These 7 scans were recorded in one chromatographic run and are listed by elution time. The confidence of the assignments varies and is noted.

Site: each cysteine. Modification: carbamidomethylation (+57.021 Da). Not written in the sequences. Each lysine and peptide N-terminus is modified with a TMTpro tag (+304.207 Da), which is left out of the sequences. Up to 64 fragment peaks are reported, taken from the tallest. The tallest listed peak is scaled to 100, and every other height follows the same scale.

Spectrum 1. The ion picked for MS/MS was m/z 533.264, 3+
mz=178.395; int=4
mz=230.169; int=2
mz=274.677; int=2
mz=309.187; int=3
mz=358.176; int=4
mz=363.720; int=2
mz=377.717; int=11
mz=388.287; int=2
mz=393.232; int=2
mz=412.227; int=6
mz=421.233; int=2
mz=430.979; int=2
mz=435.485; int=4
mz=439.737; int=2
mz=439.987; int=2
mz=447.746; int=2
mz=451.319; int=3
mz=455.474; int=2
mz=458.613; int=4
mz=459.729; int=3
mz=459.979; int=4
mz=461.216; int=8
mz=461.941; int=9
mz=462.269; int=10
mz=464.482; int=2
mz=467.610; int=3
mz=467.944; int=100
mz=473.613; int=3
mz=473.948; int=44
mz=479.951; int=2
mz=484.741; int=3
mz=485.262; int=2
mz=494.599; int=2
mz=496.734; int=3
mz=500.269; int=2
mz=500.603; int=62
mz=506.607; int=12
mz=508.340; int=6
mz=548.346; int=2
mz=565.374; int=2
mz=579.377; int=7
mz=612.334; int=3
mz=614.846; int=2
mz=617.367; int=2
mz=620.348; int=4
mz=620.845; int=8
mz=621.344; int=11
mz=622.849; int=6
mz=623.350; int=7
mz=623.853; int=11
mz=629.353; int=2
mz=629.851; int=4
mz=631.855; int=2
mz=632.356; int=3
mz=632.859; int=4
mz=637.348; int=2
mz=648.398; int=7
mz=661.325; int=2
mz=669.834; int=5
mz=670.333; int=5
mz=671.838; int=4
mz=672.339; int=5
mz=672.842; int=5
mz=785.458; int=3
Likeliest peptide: SRS[+79.9663]HS[+79.9663]AGK (95%)
Cleavages seen: 5 of 7; Precursor neutral mass: 1596.770 Da
Fragment annotation: 500.603 [parent-H3PO4+++] | 377.717 [b4-H3PO4++] | 461.216 [b5-H3PO4++] | 648.398 [y4-H3PO4] | 579.377 [y3] | 508.340 [y2] | 358.176 [b3++] | 309.187 [b3-H3PO4++] | 785.458 [y5-H3PO4] | 451.319 [y1] | 496.734 [b6-H3PO4++] | 274.677 [b2++] | 617.367 [b3-H3PO4] | 548.346 [b2] | 393.232 [y5-H3PO4++]

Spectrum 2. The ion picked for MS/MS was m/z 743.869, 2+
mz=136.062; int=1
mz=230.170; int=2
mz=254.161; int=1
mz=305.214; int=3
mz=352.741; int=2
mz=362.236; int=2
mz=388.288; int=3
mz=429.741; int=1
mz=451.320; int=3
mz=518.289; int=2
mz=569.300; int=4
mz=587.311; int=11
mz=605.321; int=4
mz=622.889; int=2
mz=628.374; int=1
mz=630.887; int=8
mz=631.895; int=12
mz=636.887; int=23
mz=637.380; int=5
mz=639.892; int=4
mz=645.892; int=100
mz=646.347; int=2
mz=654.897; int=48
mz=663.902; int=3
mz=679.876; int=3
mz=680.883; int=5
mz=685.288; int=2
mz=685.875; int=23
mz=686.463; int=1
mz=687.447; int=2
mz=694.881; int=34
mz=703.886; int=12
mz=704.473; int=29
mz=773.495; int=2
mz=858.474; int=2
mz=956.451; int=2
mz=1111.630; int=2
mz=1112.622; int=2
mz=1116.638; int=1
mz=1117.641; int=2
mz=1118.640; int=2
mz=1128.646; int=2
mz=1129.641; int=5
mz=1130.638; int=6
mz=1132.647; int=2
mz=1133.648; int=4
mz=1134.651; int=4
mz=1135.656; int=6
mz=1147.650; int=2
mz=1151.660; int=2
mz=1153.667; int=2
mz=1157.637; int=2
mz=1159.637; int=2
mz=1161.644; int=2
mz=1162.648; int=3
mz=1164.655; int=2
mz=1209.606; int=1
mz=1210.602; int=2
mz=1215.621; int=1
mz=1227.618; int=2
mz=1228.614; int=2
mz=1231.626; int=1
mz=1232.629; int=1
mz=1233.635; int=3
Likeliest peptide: GS[+79.9663]SS[+79.9663]PRK (65%) / GSS[+79.9663]S[+79.9663]PRK (30%)
The peaks do not settle the modification site.
Precursor neutral mass: 1485.723 Da
Fragment annotation for the first candidate: 694.881 [parent-H3PO4++] | 704.473 [y3] | 451.320 [y1] | 305.214 [whole tag] | 685.288 [b4-H3PO4] | 518.289 [b3-H3PO4] | 773.495 [y4-H3PO4] | 362.236 [b1] | 687.447 [y3-NH3] | 686.463 [y3-H2O]

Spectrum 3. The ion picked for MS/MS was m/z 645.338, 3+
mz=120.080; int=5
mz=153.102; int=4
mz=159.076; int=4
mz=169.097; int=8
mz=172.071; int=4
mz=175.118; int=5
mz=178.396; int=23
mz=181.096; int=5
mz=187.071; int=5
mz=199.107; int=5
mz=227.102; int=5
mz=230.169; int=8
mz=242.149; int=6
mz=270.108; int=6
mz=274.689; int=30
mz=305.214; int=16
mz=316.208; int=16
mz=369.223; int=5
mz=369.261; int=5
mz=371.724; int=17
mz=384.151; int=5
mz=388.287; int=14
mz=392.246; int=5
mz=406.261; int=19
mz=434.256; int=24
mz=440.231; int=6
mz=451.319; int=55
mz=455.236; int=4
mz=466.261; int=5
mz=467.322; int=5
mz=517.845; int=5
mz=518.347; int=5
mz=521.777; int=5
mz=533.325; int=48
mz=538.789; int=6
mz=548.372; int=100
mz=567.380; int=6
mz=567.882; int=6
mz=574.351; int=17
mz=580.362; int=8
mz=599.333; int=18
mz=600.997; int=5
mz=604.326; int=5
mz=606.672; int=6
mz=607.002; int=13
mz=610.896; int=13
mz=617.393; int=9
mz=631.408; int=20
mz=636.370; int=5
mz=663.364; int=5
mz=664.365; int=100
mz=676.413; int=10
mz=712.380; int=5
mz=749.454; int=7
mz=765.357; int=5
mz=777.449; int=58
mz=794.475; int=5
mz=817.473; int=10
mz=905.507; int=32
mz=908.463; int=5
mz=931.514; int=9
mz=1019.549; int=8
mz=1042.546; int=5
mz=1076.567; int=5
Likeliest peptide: EVMLQNGET[+79.9663]PK (99%)
Cleavages seen: 9 of 10; Precursor neutral mass: 1932.992 Da
Fragment annotation: 548.372 [y2] | 664.365 [b3] | 777.449 [b4] | 451.319 [y1] | 533.325 [b2] | 905.507 [b5] | 274.689 [y2++] | 434.256 [b1] | 631.408 [y3-H3PO4] | 406.261 [a1] | 305.214 [whole tag] | 316.208 [y3-H3PO4++] | 817.473 [y5-H3PO4] | 931.514 [y6-H3PO4] | 1019.549 [b6] | 749.454 [a4] | 242.149 [int. LQ] | 1076.567 [b7] | 636.370 [a3] | 187.071 [int. GE] | 466.261 [y6-H3PO4++] | 172.071 [int. NG] | 159.076 [int. GE-CO]

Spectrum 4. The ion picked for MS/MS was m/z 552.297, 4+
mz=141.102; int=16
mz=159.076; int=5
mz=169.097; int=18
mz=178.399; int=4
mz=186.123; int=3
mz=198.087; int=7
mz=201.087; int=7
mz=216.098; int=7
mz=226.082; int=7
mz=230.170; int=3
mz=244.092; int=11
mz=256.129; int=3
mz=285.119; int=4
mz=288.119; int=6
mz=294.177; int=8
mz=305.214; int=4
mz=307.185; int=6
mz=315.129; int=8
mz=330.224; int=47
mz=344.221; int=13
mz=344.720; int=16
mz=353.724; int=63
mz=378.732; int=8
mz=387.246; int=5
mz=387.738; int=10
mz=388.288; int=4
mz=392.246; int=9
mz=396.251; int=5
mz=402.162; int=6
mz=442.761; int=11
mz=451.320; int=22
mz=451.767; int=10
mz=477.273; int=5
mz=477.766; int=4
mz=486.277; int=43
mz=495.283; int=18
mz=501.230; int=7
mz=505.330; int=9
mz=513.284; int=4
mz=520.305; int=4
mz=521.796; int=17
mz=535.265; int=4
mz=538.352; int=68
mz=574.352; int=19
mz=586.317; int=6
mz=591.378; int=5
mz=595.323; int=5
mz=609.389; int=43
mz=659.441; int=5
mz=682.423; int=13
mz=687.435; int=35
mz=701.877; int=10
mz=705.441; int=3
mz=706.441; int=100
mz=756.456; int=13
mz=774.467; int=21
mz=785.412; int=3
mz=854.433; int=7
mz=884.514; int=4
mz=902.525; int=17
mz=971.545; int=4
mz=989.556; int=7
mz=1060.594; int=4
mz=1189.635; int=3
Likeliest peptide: SIS[+79.9663]LSQSAENVPASK (99%)
Cleavages seen: 7 of 14; Precursor neutral mass: 2205.159 Da
Fragment annotation: 706.441 [y4] | 538.352 [y2] | 353.724 [y4++] | 609.389 [y3] | 687.435 [b4-H3PO4] | 451.320 [y1] | 774.467 [b5-H3PO4] | 574.352 [b3-H3PO4] | 169.097 [int. PA] | 902.525 [b6-H3PO4] | 344.720 [y4-H2O++] | 141.102 [int. PA-CO] | 244.092 [int. EN] | 451.767 [y6-NH3++] | 392.246 [b1] | 505.330 [b2] | 315.129 [int. AEN] | 989.556 [b7-H3PO4] | 226.082 [int. EN-H2O] | 216.098 [int. SQ] | 198.087 [int. SQ-H2O] | 201.087 [int. AE] | 854.433 [b5-H2O] | 288.119 [int. SAE] | 402.162 [int. SAEN] | 595.323 [y9-NH3++] | 591.378 [y3-H2O] | 159.076 [int. SA] | 1060.594 [b8-H3PO4] | 305.214 [whole tag] | 785.412 [b4] | 256.129 [int. PAS] | 1189.635 [b9-H3PO4]

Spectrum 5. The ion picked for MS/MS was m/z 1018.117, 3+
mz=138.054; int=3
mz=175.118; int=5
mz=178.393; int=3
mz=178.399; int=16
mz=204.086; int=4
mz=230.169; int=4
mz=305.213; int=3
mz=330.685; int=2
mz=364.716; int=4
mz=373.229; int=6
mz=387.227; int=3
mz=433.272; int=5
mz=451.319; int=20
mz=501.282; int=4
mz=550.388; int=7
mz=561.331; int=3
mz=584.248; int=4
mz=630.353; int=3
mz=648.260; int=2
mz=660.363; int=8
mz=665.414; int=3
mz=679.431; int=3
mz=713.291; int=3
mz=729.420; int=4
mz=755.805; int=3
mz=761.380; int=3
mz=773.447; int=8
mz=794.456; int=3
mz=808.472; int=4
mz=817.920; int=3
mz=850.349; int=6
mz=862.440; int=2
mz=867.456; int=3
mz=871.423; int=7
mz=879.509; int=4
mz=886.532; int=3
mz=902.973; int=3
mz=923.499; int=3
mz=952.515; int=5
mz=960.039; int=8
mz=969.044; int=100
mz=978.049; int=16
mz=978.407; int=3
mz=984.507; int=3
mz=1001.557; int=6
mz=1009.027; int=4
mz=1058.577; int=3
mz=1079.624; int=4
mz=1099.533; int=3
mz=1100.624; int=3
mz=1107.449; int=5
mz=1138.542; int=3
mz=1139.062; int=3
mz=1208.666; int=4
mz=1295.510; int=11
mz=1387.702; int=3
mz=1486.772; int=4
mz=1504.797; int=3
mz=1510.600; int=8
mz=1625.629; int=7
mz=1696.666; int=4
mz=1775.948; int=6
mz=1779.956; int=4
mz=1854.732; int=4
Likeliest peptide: TAS[+79.9663]NIIDVSAADSQGMEQHEYMDR (60%) / T[+79.9663]ASNIIDVSAADSQGMEQHEYMDR (35%)
The peaks do not settle the modification site.
Precursor neutral mass: 3051.329 Da
Fragment annotation for the first candidate: 1295.510 [y10] | 773.447 [b5-H3PO4] | 1510.600 [y12] | 660.363 [b4-H3PO4] | 1625.629 [y13] | 871.423 [b5] | 1001.557 [b7-H3PO4] | 850.349 [y6] | 1107.449 [y8] | 175.118 [y1] | 1696.666 [y14] | 584.248 [y4] | 1854.732 [y16] | 1099.533 [b7] | 305.213 [whole tag] | 886.532 [b6-H3PO4] | 755.805 [y12++] | 978.407 [y7] | 713.291 [y5] | 984.507 [b6] | 1100.624 [b8-H3PO4] | 648.260 [y10++]

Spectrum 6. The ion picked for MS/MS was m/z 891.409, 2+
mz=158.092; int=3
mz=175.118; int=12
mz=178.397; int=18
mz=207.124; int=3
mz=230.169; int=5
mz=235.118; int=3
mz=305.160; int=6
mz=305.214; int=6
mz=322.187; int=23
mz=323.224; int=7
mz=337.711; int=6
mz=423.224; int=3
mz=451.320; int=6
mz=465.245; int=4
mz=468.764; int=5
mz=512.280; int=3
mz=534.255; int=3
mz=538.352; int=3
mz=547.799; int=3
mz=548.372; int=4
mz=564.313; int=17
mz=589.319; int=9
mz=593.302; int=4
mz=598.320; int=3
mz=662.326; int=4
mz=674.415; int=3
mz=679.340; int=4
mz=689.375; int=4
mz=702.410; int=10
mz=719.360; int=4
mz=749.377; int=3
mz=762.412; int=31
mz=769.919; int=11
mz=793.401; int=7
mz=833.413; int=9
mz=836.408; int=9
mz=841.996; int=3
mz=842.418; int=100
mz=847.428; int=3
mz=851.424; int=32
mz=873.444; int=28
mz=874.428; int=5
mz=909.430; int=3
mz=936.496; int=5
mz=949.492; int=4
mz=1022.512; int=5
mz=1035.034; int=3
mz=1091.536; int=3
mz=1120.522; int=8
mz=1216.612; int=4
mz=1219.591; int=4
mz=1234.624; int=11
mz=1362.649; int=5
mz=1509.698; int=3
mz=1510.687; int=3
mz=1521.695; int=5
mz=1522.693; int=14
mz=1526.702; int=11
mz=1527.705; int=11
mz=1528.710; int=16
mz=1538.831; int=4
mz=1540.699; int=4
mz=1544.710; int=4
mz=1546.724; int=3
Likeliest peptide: CQS[+79.9663]LTEDLEFR (99%)
Cleavages seen: 8 of 10; Precursor neutral mass: 1780.803 Da
Fragment annotation: 842.418 [parent-H3PO4++] | 322.187 [y2] | 564.313 [y4] | 175.118 [y1] | 1120.522 [b7-H3PO4] | 305.160 [y2-NH3] | 305.214 [whole tag] | 1022.512 [y8] | 1362.649 [b9-H3PO4] | 593.302 [b2] | 1219.591 [y10-H3PO4] | 679.340 [y5] | 465.245 [b1] | 662.326 [b3-H3PO4] | 909.430 [y7] | 1091.536 [y9-H3PO4] | 158.092 [y1-NH3]

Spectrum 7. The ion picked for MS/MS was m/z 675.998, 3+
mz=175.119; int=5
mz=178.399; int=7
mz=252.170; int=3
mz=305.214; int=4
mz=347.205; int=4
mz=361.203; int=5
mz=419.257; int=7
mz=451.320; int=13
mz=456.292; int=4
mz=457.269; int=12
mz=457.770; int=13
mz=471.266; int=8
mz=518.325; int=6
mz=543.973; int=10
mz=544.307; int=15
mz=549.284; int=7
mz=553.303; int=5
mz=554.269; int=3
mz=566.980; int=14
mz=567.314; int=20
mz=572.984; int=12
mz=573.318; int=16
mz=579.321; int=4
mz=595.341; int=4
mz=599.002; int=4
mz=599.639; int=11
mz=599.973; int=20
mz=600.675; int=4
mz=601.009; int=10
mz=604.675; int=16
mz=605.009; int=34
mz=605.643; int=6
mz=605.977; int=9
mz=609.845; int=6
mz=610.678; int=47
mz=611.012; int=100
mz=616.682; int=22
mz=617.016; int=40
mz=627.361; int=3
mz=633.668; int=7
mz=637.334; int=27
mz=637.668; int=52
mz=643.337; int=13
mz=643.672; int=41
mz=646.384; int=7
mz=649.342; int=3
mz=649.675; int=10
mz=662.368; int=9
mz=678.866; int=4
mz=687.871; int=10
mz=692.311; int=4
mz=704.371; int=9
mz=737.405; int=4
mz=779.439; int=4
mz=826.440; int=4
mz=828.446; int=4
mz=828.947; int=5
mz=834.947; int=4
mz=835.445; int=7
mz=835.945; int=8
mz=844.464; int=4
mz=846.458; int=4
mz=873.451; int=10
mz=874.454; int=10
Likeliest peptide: MREPLSSISS[+79.9663]VRS[+79.9663]I (55%) / MREPLSSIS[+79.9663]SVRS[+79.9663]I (30%)
The peaks do not settle the modification site.
Precursor neutral mass: 2024.972 Da
Fragment annotation for the first candidate: 544.307 [b7-H2O++] | 643.337 [parent-H3PO4+++] | 457.770 [b5-H2O++ M+1] | 457.269 [b5-H2O++] | 687.871 [b10-H3PO4++] | 704.371 [b3-NH3] | 609.845 [b8++] | 361.203 [b3++] | 553.303 [b7++] | 456.292 [y4-H3PO4] | 305.214 [whole tag] | 737.405 [b11-H3PO4++] | 554.269 [y4]

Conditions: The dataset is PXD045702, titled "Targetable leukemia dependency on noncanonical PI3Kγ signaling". The sample was taken from Homo sapiens. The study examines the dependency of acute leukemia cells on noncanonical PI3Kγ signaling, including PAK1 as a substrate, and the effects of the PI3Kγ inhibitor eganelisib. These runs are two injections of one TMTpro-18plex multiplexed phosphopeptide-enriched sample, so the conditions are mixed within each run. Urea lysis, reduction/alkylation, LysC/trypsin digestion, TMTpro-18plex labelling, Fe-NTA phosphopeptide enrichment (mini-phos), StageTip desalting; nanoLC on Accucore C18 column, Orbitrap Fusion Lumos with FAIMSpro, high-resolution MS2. The protein sample was treated with trypsin for digestion. Fragmentation by HCD; spectra measured on Orbitrap Fusion Lumos.